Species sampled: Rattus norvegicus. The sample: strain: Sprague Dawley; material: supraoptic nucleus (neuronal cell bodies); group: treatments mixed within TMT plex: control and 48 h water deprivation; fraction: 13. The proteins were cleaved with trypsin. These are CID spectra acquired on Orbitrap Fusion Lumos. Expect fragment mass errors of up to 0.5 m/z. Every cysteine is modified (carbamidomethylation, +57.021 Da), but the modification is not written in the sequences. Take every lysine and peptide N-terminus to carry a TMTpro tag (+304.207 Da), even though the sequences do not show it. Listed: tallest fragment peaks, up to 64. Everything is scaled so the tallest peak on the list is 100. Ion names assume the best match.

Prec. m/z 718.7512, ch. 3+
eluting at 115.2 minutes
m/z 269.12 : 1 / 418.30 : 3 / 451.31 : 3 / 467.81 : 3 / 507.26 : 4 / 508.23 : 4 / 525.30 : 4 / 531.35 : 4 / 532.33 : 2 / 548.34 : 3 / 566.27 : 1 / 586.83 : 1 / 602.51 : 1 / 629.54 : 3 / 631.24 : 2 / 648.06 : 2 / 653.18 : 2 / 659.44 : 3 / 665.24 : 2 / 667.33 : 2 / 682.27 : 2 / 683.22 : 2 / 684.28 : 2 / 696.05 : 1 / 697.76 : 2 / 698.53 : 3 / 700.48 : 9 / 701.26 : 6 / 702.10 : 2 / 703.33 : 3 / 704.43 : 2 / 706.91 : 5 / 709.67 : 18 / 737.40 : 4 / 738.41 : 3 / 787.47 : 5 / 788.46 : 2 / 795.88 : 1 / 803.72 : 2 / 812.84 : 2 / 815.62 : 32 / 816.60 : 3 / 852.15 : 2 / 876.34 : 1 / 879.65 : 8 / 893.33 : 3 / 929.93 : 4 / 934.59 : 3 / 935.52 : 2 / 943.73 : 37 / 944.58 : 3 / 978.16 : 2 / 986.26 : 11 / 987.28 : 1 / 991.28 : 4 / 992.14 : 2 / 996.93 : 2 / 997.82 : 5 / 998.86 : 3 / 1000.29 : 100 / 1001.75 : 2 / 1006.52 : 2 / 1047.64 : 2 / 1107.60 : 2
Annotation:
mz,ion
418.30,b1
507.26,y4-18
508.23,y4-17
525.30,y4
531.35,b2
532.33,b2 M+1
659.44,b3
700.48,b9-18^2
709.67,b9^2
737.40,y6
738.41,y6 M+1
787.47,b4
788.46,b4 M+1
815.62,b11^2
879.65,b12^2
893.33,y7
934.59,b5
935.52,b5 M+1
943.73,b13^2
1000.29,b14^2
1006.52,y8
1107.60,y9
Leading candidate: LIQQFLTLRPDQQLH (prob. 99%)
Modifications: only the fixed ones | Elemental formula: C92[13C]7H161N25[15N]2O26 | Mass error: +1.7 ppm | Share of listed intensity explained: 70% | Backbone bonds with an ion: 13 of 14 | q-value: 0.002 | Protein: Phosphatidate cytidylyltransferase 2 (Cds2, Q91XU8) | Residues: 407-421 | Protein's organism: Rattus norvegicus | Neutral mass: 2153.232 Da | Residues the ladder does not order: P10-D11